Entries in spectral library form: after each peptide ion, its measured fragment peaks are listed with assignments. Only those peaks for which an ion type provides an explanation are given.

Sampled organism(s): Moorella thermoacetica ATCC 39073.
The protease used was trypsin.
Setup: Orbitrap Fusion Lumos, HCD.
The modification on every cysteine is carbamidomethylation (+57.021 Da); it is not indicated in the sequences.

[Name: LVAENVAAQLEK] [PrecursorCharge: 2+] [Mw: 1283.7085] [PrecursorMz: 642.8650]
mass/charge,rel. int. [%],assignment
185.165,100,a2
213.160,51,b2
284.198,14,b3
588.338,25,y5
659.375,50,y6
872.482,27,y8
1001.526,19,y9
1072.565,59,y10
Est. probability: 0.99